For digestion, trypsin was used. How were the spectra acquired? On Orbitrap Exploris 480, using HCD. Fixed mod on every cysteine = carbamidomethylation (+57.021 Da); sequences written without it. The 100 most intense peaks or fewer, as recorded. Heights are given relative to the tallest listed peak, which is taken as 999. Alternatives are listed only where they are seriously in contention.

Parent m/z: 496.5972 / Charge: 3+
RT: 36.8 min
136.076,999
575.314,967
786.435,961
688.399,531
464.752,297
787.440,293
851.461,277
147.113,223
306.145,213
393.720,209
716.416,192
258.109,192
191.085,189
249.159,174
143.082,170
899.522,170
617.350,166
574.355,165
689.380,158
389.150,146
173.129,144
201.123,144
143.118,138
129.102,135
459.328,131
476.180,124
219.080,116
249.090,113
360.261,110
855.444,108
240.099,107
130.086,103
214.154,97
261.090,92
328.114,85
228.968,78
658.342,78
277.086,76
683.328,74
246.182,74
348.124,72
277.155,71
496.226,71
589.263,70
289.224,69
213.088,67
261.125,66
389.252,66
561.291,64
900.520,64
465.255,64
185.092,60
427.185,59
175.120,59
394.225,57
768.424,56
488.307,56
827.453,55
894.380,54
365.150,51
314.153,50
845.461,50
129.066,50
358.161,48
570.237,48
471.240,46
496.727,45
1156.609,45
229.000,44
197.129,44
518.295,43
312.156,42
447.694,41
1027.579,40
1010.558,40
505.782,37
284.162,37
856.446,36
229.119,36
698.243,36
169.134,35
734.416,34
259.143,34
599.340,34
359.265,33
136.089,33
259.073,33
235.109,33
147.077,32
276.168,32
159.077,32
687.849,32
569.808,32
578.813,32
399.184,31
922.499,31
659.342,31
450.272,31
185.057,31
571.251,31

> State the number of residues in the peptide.
Number of residues: 13.

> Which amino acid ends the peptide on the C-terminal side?
That is lysine (K).

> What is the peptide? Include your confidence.
ISMEQLPDDVAK[+14.0157]K (high)

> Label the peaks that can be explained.
129.102 -> y1-H2O | 130.086 -> y1-NH3 | 147.113 -> y1 | 173.129 -> a2 | 201.123 -> b2 | 289.224 -> y2 | 314.153 -> b3-H2O | 328.114 -> internal PDD | 348.124 -> internal SME | 360.261 -> y3 | 389.150 -> internal MEQ | 393.720 -> y7^2 | 394.225 -> y7^2 13C | 427.185 -> internal PDDV | 459.328 -> y4 | 476.180 -> internal SMEQ | 505.782 -> y9-NH3^2 | 569.808 -> y10-H2O^2 | 571.251 -> b5-H2O | 574.355 -> y5 | 578.813 -> y10^2 | 589.263 -> b5 | 687.849 -> y12^2 | 689.380 -> y6 | 768.424 -> y7-H2O | 786.435 -> y7 | 787.440 -> y7 13C | 899.522 -> y8 | 900.520 -> y8 13C | 1010.558 -> y9-NH3 | 1027.579 -> y9 | 1156.609 -> y10

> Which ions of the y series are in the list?
y1, y2, y3, y4, y5, y6, y7, y8, y9, y10 and y12.